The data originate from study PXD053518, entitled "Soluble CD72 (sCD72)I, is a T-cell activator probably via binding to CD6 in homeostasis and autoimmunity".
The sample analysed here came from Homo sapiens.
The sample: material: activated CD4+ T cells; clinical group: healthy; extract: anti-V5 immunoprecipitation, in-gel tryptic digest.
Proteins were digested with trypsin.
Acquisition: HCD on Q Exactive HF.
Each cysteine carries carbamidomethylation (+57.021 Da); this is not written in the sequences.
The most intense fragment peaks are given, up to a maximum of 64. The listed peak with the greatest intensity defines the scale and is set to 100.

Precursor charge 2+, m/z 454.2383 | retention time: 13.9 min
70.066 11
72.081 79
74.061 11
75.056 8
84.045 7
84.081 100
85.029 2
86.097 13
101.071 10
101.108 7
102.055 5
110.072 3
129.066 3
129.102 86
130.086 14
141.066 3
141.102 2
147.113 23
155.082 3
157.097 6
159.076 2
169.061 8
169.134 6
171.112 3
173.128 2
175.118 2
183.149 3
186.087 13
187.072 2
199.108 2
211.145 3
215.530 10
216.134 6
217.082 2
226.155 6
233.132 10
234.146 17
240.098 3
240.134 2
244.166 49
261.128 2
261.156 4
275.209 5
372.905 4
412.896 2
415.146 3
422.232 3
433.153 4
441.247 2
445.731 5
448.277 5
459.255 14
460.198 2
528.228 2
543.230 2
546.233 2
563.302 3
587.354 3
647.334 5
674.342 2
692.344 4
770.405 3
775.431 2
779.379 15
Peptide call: KSEDTISK (firm)
Modifications: none | Elemental formula: C37H66N10O16 | Theoretical neutral mass: 906.4658 Da | Bond coverage: 6 of 7 | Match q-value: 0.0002 | Source protein: Gamma-interferon-inducible protein 16 (IFI16, Q16666) | Taxon: Homo sapiens | Neutral mass: 906.462 Da | Residues the ladder does not order: T5-I6
Assigned peaks:
T immonium 74.061
E-H2O immonium 84.045
K-NH3 immonium 84.081
L/I immonium 86.097
a1+ 101.108
E immonium 102.055
y1-H2O+ 129.102
y1-NH3+ 130.086
y1+ 147.113
b2-NH3+ 199.108
b2+ 216.134
y2+ 234.146
prec-NH3++ 445.731
y4+ 448.277
b4+ 460.198
y5+ 563.302
b6+ 674.342
y6+ 692.344
y7+ 779.379